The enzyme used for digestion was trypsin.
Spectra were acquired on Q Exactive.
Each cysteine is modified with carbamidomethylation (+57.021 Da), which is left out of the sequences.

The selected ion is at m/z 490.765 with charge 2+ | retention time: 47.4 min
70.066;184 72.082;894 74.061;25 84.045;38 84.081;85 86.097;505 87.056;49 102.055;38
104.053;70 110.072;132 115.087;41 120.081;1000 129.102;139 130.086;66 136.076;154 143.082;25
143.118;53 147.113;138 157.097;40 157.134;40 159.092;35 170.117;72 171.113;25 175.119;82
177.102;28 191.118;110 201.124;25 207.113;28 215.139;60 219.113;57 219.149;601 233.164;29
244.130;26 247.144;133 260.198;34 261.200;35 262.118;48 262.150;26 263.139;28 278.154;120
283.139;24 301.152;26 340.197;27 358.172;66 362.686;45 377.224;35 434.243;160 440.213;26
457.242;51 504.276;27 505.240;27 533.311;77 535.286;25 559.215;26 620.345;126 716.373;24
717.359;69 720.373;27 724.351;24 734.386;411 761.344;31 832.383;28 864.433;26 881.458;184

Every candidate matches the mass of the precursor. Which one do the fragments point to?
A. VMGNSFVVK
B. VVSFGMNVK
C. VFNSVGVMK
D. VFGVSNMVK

Option C, VFNSVGVMK. In terms of matched b and y ions, the counts are 2 for A, 2 for B, 9 for C and 5 for D.

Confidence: 99%
Ions assigned:
y1: 147.113
y2: 278.154
y3: 377.224
y4: 434.243
y5: 533.311
y6: 620.345
y7: 734.386
y8: 881.458
b2: 247.144
y1-H2O: 129.102
y1-NH3: 130.086
y7-H2O: 716.373
y7-NH3: 717.359
y8-NH3: 864.433
a2: 219.149
int. VG: 157.097
int. SVG: 244.130
int. FN: 262.118
int. NSV-H2O: 283.139
int. NSV: 301.152
int. NSVG: 358.172
Imm-V: 72.082
Imm-K-NH3: 84.081
Imm-N: 87.056
Imm-M: 104.053
Imm-F: 120.081